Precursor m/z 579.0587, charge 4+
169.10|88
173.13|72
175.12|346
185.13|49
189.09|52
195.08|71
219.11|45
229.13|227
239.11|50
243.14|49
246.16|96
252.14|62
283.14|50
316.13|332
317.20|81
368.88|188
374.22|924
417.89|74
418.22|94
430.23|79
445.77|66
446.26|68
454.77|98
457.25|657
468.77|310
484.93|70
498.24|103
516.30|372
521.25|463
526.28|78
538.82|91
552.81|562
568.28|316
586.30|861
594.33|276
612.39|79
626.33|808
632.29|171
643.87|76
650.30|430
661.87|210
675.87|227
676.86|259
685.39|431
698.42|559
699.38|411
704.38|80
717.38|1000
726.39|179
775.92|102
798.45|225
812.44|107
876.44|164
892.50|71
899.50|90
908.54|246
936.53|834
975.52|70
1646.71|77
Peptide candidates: {"VTLRLDTHPAM[Oxidation]VTVLEM[Oxidation]GAAR": "almost certain, 99%"}
Modifications: oxidation on M11 and oxidation on M17
Formula: C98H169N29O31S2
Theoretical neutral mass: 2312.1981 Da
Mass error: +3.3 ppm
Share of listed intensity explained: 73%
Backbone bonds with an ion: 13 of 20
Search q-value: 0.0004
From protein: Heat shock protein 75 kDa, mitochondrial (TRAP1, Q12931)
Protein positions: 599-619
Taxon: Homo sapiens
Measured neutral mass: 2312.206 Da
Assignments:
169.10	PA internal
173.13	a(2)
175.12	y(1)
229.13	y(2)-NH3
239.11	TH internal
243.14	LE internal
246.16	y(2)
316.13	PAM[Oxidation] internal
317.20	y(3)
368.88	b(10)^3
374.22	y(4)
417.89	b(11)^3
418.22	b(11)^3 iso1
457.25	y(5)-CH4SO
468.77	b(8)^2
521.25	y(5)
552.81	b(10)^2
586.30	y(6)-CH4SO
626.33	b(11)^2
632.29	y(6)-H2O
650.30	y(6)
675.87	b(12)^2
698.42	b(6)
699.38	y(7)-CH4SO
717.38	b(13)-H2O^2
726.39	b(13)^2
775.92	b(14)^2
798.45	y(8)-CH4SO
899.50	y(9)-CH4SO
936.53	b(8)

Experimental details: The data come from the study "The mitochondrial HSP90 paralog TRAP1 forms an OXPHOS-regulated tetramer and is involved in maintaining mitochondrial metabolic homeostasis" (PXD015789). The sample under study is from Homo sapiens. Experimental condition: strain: HEK293T; material: mitochondrial lysate pull-down; treatment: bait: TRAP1 E115A/R402A (low ATPase). The protein sample was treated with trypsin for digestion. Acquisition: HCD on Q Exactive.